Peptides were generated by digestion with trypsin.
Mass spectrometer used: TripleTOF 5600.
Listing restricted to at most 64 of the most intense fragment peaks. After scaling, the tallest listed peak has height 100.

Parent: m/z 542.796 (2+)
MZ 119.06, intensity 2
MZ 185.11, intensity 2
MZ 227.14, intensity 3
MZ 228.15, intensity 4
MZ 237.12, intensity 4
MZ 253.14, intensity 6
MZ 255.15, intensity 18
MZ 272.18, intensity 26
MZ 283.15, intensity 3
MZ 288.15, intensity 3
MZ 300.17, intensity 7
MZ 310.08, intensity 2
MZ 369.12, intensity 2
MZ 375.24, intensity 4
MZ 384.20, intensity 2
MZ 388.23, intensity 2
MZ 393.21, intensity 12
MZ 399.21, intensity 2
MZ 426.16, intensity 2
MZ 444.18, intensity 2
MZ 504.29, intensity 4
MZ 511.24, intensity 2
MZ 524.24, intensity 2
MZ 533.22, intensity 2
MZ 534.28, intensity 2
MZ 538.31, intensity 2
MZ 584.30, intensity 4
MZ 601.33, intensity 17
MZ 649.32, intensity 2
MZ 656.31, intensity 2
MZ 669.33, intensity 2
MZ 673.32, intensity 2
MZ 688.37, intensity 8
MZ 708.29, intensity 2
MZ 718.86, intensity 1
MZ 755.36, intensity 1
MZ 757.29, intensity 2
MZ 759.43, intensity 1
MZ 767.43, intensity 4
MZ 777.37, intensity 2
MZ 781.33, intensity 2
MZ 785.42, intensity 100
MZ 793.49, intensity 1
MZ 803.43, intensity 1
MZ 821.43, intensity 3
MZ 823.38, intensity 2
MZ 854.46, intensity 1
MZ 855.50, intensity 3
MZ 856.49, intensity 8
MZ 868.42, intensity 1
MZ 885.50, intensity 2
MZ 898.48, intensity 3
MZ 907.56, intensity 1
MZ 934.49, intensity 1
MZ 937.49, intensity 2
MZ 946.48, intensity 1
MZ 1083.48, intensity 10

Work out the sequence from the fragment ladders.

Neutral precursor mass: 1083.577 Da, from m/z 542.796 at charge 2+.

The y ions, taken from the C-terminus, build up from water plus a proton (19.018):
y 375.24: +356.22 = a gap, left open
y 504.29: +129.05 = E
y 601.33: +97.04 = P
y 688.37: +87.04 = S
y 785.42: +97.05 = P
y 898.48: +113.06 = L/I
From the final y ion to the full peptide (MH+): 186.10 = W

The steps fix WLPSPE[356.22 Da], where a mass stands for residues that they leave open. Each L may be isoleucine.

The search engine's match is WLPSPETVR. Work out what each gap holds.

- TVR: calculated 356.217, observed 356.22
Calculated mass 1083.571 Da; observed 1083.577 Da.

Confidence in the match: 0.99
Explained peaks:
m/z 375.24: y3
m/z 504.29: y4
m/z 601.33: y5
m/z 688.37: y6
m/z 785.42: y7
m/z 393.21: y7^2+
m/z 898.48: y8
m/z 300.17: b2
m/z 584.30: y5-17
m/z 384.20: y7-18^2+
m/z 272.18: a2
m/z 534.28: precursor-17^2+